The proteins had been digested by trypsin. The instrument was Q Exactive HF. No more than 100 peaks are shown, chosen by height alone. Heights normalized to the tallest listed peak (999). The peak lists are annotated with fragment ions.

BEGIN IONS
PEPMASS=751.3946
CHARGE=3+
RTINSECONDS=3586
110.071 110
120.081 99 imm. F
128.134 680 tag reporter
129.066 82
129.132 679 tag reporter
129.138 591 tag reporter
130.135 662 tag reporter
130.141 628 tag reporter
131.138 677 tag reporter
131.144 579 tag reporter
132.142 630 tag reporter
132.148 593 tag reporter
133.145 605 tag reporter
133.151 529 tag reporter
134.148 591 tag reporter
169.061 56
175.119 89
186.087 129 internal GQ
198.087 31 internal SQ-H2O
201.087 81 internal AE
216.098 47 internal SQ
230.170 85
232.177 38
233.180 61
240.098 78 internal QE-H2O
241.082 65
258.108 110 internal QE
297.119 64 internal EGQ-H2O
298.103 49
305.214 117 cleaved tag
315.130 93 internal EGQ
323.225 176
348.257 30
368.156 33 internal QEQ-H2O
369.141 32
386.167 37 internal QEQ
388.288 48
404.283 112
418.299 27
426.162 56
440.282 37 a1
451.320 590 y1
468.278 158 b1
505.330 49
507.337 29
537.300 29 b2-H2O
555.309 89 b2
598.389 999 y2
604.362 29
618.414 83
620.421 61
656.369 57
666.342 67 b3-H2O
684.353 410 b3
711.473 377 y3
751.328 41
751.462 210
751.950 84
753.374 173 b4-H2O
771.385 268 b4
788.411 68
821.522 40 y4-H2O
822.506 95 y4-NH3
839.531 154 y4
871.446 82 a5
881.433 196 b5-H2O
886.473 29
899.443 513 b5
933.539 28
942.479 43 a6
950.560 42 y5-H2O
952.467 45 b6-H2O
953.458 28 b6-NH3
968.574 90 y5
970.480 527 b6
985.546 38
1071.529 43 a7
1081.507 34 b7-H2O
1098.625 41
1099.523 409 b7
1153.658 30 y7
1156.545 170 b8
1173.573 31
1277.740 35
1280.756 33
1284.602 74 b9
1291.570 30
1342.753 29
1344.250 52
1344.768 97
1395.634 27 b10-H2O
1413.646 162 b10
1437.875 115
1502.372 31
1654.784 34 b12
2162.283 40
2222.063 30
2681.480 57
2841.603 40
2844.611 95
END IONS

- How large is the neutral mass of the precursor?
  In daltons, 2251.162, from (m/z − 1.00728) × 3.

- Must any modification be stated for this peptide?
  Modified: yes (a TMTpro tag on the N-terminus and a TMTpro tag on K14).

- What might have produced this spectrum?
  1. (tmtpro)-YSESQAEGQEQLFK(tmtpro) - 99%